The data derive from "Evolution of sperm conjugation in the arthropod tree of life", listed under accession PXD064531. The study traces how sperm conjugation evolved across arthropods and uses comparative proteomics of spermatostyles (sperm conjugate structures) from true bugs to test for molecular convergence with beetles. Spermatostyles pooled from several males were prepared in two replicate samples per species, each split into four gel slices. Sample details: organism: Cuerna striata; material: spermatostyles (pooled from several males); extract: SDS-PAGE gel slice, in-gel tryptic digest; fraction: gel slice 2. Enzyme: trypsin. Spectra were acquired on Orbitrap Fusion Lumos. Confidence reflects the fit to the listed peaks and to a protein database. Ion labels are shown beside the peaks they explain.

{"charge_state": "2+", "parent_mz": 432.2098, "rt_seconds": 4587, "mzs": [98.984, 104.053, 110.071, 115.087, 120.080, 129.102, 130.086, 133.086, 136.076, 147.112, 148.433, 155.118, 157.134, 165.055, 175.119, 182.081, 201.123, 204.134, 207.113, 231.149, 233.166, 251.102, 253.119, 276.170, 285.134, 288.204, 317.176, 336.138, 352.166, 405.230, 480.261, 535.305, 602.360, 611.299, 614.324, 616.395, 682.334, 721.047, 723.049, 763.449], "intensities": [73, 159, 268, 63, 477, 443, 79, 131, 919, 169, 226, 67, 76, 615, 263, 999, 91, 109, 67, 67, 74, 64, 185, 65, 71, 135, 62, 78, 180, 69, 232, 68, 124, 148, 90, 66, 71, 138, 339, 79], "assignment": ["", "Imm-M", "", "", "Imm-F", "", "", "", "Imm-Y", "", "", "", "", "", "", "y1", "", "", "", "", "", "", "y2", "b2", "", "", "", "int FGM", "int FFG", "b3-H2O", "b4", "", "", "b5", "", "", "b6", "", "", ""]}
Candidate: KFFGMAY
How sure: 95%
Mods: none
Elemental formula: C43H58N8O9S
Intensity explained: 47%
Cleavage: one end was not made by the enzyme